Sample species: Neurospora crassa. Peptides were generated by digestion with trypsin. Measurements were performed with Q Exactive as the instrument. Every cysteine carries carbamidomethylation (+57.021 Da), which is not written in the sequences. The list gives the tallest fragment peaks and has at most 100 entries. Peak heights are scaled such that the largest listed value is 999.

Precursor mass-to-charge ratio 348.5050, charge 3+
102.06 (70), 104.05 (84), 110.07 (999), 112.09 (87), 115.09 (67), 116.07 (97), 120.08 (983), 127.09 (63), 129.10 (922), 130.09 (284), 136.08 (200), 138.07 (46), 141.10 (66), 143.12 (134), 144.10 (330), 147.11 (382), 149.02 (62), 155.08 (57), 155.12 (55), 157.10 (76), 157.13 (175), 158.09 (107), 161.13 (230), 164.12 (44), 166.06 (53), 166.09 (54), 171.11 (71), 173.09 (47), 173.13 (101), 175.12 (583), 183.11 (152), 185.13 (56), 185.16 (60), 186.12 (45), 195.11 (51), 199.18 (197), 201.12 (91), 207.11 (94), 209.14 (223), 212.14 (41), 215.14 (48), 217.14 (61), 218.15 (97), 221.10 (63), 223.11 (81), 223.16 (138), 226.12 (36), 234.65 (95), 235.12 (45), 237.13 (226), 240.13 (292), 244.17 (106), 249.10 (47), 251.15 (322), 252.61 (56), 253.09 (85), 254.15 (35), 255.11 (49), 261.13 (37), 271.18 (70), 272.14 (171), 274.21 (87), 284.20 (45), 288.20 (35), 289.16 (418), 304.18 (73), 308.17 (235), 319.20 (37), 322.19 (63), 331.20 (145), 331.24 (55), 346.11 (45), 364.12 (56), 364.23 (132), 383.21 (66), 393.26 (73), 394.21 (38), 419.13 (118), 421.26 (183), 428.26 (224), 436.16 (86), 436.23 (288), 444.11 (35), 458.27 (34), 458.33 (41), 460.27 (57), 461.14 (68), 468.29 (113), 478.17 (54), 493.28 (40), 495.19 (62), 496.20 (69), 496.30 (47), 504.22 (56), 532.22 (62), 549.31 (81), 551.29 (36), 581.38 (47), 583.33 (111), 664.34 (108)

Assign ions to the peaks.
110.07,imm H
120.08,imm F
175.12,y1+
289.16,y2+
436.23,y3+
272.14,y2-NH3+
664.34,y5+
158.09,y1-NH3+
112.09,imm R-NH3
549.31,y4+
495.19,b4+
478.17,b4-NH3+

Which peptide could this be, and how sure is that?
- NQHDIFNR	98%

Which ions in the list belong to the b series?
b4.

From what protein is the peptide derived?
CCR4-Not complex 3'-5'-exoribonuclease subunit Ccr4 (ccr4, Q9C2R2), residues 520 to 527.

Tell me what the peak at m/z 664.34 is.
The ion at m/z 664.34 is y5+, corresponding to the last 5 residues (DIFNR), charge 1+.